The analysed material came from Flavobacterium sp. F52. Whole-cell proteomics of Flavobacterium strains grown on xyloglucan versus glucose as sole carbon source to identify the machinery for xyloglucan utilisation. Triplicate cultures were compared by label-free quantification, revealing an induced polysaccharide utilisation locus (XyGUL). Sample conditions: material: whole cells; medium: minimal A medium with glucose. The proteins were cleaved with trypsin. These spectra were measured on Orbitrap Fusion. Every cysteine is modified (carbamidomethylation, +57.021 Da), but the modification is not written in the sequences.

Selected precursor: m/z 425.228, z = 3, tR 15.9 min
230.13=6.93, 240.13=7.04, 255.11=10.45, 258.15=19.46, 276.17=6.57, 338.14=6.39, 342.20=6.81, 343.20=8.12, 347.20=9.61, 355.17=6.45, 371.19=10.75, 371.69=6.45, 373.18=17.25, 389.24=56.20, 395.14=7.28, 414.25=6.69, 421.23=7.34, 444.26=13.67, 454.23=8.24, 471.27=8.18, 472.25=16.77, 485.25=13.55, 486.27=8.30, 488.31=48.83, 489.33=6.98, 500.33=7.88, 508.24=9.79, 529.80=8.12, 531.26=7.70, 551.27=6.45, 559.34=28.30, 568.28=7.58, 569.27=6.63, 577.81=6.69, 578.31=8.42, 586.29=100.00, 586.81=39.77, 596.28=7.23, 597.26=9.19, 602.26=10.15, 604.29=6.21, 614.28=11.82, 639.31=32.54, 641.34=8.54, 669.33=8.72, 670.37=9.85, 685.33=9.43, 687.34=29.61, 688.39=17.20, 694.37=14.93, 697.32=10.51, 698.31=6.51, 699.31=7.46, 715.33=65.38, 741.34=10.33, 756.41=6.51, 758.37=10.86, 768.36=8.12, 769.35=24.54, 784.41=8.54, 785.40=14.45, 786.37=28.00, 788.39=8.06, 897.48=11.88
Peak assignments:
mz,ion
586.29,b(5)
715.33,b(6)
389.24,y(3)
488.31,y(4)
586.81,y(10)(2+)
687.34,a(6)
559.34,y(5)
786.37,b(7)
769.35,b(7)-NH3
258.15,y(2)-H2O
373.18,b(3)
688.39,y(6)
472.25,b(4)
785.40,y(7)-NH3
758.37,a(7)
697.32,b(6)-H2O
670.37,y(6)-H2O
784.41,y(7)-H2O
578.31,y(10)-NH3(2+)
454.23,b(4)-H2O
768.36,b(7)-H2O
568.28,b(5)-H2O
342.20,internal VLE
577.81,y(10)-H2O(2+)
569.27,b(5)-NH3
698.31,b(6)-NH3
355.17,b(3)-H2O
Interpretation: TDRVNEAVLEK [99%]
Mods: none
Elemental formula: C53H92N16O20
Matched intensity: 64%
Bonds covered: 7 of 10
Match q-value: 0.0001
Observed mass: 1272.662 Da
Order not shown by the fragments: D2-R3, L9-K11